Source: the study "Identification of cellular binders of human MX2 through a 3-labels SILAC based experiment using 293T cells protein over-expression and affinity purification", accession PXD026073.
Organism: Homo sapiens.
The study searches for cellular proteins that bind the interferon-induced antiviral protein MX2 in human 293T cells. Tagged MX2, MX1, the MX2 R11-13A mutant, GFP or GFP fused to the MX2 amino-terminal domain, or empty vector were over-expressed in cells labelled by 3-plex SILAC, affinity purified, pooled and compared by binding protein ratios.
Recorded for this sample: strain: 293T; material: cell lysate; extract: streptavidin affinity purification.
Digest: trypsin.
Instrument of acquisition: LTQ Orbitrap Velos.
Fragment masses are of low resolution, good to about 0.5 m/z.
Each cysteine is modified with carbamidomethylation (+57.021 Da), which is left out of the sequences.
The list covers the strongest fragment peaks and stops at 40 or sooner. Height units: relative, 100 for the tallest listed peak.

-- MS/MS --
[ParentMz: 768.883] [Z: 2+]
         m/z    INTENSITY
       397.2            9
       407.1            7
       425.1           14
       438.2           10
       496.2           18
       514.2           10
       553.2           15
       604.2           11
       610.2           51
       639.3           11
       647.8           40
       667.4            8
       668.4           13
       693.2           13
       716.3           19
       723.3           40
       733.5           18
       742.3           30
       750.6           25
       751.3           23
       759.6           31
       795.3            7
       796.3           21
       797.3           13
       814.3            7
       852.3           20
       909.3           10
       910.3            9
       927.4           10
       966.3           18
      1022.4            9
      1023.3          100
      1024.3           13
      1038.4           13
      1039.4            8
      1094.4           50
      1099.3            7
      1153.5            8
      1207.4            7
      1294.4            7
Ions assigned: 425.1 = b4-H2O | 438.2 = y4 | 496.2 = b5-H2O | 514.2 = b5 | 553.2 = y5 or b6-H2O | 604.2 = y12 2+ | 610.2 = y6 | 647.8 = y13 2+ | 667.4 = b7-H2O | 723.3 = y7 | 759.6 = precursor-H2O 2+ | 796.3 = b8-H2O | 814.3 = b8 | 852.3 = y8 | 909.3 = b9-H2O | 927.4 = b9 | 966.3 = y9 | 1023.3 = y10 | 1024.3 = y10 isotope | 1094.4 = y11 | 1099.3 = b11 | 1207.4 = y12 | 1294.4 = y13
Interpretation: ELSLAGNELGDEGAR[Label:13C(6)] [very strong]
Theoretical neutral mass: 1535.7523 Da
Share of listed intensity explained: 69%
From protein: Ribonuclease inhibitor (RNH1, P13489)
Organism: Homo sapiens
Order not shown by the fragments: E1-L2, G10-D11, E12-R15